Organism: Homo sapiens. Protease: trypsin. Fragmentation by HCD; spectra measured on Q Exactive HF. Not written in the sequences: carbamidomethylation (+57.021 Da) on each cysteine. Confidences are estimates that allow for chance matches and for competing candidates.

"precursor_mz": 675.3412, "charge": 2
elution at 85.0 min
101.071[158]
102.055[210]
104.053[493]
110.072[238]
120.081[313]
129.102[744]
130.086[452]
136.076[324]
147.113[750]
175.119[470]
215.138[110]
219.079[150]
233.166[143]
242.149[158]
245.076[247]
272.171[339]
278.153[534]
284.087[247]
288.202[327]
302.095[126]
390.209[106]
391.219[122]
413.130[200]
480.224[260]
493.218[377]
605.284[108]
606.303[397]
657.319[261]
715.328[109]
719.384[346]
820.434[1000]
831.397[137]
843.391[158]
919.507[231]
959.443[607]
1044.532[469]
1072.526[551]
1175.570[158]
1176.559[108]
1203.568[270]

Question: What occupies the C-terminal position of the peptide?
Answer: Lysine, i.e. K.

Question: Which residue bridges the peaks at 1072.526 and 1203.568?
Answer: The difference is 131.042, which corresponds to methionine (M), residue mass 131.040.

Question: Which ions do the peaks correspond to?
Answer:
101.071 → immonium Q
102.055 → immonium E
104.053 → immonium M
129.102 → y1-H2O
130.086 → y1-NH3
147.113 → y1
219.079 → b2
278.153 → y2
480.224 → b8^2
605.284 → b5
959.443 → b8
1044.532 → a9
1072.526 → b9
1175.570 → a10
1203.568 → b10

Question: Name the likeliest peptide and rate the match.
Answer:
1) MSVMRPEQIMK (secure)

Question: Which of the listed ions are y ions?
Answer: y1 and y2.

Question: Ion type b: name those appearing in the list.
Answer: b2, b5, b8, b9 and b10.

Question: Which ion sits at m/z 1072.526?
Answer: The annotation at m/z 1072.526 is b9, which stands for the first 9 residues (MSVMRPEQI), charge 1+.